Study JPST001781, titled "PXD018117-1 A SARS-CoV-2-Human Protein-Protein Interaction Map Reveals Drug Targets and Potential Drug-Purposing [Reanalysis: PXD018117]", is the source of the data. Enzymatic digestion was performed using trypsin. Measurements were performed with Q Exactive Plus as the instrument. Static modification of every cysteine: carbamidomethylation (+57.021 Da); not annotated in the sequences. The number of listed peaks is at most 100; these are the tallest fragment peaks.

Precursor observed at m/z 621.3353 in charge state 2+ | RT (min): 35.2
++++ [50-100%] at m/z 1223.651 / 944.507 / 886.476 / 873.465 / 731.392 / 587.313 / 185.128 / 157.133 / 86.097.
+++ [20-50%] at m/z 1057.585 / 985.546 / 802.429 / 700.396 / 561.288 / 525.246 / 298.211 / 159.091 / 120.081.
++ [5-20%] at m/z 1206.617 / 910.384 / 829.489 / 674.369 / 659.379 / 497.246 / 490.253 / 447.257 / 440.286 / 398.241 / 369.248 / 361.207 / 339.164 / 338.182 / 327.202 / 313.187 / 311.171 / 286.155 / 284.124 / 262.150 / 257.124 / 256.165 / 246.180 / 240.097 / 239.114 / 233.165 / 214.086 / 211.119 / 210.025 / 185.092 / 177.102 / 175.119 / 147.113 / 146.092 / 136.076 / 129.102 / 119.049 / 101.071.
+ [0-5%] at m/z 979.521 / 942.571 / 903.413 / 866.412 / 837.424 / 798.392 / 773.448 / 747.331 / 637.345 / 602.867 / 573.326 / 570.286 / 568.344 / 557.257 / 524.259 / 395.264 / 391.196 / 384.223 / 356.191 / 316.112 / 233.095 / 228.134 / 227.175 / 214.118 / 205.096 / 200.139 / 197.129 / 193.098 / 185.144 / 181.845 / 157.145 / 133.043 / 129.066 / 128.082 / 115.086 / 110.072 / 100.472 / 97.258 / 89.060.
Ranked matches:
- QQVWLPVESR (99%)
Chemical formula: C56H88N16O16; Calculated monoisotopic mass: 1240.6564 Da; Explained intensity: 34%; Cleavages seen: 7 of 9; Measured neutral mass: 1240.656 Da
Labelled peaks:
y_1	175.12
y_2	262.15
y_3	391.20
y_5	587.31
y_6	700.40
y_7	886.48
y_8	985.55
b_2	257.12
b_3	356.19
y_5-NH3	570.29
b_2-H2O	239.11
b_2-NH3	240.10
b_3-H2O	338.18
b_3-NH3	339.16
b_4-H2O	524.26
b_4-NH3	525.25
b_5-H2O	637.35
a_1	101.07
L/I immonium	86.10
W immonium	159.09